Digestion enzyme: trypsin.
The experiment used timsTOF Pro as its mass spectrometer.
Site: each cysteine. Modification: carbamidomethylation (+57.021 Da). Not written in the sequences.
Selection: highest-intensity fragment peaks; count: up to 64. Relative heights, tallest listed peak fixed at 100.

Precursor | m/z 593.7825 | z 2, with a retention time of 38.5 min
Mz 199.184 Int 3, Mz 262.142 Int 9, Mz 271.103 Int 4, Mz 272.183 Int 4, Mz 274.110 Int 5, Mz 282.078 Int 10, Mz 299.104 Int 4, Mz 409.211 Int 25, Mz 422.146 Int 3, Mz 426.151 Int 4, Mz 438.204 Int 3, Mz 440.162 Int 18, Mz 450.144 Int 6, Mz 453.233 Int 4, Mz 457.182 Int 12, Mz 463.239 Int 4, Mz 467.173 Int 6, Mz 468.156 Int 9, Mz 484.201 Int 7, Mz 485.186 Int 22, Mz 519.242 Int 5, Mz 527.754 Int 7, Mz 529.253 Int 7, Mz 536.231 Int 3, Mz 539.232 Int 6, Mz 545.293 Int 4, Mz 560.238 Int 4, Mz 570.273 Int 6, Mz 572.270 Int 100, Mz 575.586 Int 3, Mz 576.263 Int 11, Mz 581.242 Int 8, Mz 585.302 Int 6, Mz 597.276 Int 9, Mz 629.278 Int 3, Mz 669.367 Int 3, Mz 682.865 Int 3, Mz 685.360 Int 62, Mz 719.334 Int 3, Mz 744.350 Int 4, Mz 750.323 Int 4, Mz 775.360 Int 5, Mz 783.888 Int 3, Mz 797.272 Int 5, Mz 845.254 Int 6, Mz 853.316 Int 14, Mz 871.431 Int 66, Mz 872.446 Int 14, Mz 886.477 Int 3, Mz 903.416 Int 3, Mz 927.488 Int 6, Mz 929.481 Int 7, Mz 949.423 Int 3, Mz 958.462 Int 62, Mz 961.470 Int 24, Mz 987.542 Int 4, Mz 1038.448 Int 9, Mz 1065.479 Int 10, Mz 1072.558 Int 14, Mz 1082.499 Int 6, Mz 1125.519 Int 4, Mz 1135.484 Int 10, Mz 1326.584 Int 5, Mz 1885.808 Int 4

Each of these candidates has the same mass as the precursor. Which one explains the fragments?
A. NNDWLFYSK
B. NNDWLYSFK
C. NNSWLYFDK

C
Matches (b and y ions) = 1 for A, 1 for B and 6 for C.

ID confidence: 0.99
Annotated peaks: y2 at 262.14, b3-17 at 299.10, y3 at 409.21, b4-18 at 484.20, b4-17 at 485.19, y8-18^2 at 527.75, y4 at 572.27, b5-18 at 597.28, y5 at 685.36, y6 at 871.43, y7 at 958.46